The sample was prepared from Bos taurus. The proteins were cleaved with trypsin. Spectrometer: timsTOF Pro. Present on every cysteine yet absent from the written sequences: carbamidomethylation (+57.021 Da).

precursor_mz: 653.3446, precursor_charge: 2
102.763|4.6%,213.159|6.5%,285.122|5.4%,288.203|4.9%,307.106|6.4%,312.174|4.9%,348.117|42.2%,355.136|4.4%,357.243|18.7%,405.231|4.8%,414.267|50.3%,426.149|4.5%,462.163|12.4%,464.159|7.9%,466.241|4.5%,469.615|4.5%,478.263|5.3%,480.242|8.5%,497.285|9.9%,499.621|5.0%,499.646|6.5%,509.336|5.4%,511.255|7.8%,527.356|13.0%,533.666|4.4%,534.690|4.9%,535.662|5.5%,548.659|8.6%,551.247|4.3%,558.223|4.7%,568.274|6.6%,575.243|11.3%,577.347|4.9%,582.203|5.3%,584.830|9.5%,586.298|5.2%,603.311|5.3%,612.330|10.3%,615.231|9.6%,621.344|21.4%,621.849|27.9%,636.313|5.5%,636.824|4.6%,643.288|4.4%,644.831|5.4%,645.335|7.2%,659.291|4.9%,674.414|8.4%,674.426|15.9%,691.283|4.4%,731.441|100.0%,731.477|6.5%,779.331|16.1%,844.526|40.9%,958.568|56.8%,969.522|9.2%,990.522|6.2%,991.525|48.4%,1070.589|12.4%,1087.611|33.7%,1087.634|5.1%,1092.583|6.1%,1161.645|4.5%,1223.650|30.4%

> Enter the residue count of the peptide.
A total of 12 residues.

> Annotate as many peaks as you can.
348.12	b3
357.24	y3
414.27	y4
462.16	b4
527.36	y5
558.22	b5-NH3
568.27	b6-CH4SO
575.24	b5
621.34	parent-CH4SO^2+
621.85	parent-CH4SO^2+ isotope
644.83	parent-NH3^2+
645.34	parent-NH3^2+ isotope
674.43	y6
731.44	y7
779.33	b7
844.53	y8
958.57	y9
1070.59	y10-NH3
1087.61	y10

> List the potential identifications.
M(+15.99)AENLGFLGPLK (prob. 99%)

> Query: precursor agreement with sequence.
The m/z should be 653.3472 in theory, so the error is -4.0 ppm.